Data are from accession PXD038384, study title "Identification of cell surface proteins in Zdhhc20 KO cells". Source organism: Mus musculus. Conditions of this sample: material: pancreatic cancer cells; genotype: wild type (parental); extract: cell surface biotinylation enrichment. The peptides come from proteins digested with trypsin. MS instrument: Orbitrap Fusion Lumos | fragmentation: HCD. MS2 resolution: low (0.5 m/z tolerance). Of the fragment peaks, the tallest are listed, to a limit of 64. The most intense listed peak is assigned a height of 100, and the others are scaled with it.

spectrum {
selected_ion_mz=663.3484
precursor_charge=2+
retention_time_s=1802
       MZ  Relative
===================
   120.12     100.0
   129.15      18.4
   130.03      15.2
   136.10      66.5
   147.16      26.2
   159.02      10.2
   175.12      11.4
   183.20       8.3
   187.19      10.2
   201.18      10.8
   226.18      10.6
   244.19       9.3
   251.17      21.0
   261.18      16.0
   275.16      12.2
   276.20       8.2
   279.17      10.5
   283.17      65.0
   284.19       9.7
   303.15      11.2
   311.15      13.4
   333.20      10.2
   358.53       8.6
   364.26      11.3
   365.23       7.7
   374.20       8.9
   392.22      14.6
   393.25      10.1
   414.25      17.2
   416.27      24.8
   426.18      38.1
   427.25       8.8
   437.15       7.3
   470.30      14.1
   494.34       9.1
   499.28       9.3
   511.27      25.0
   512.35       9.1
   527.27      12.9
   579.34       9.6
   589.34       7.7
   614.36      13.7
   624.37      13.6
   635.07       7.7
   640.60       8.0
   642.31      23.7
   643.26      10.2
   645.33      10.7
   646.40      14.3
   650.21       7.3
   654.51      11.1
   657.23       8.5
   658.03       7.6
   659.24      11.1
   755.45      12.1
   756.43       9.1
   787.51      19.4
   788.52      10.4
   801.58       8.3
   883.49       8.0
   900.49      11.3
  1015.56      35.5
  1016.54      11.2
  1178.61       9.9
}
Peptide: FYDLYLHINK [99%]
Modified residues: none | Monoisotopic mass: 1324.6816 Da | Mass error: +0.5 ppm | Matched intensity: 43% | Source protein: Netrin receptor UNC5B (Unc5b, Q8K1S3) | Stretches of unproven order: none
Peak assignments: 136.10 is Y immonium, 283.17 is a2+, 426.18 is b3+, 1015.56 is y8+, 147.16 is y1+, 511.27 is y4+, 787.51 is y6+, 129.15 is y1-H2O+, 261.18 is y2+, 624.37 is y5+, 311.15 is b2+, 900.49 is y7+, 1016.54 is y8+ isotope, 654.51 is prec-H2O++, 788.52 is y6+ isotope, 1178.61 is y9+, 244.19 is y2-NH3+, 512.35 is y4+ isotope, 374.20 is y3+, 427.25 is b3+ isotope, 883.49 is y7-NH3+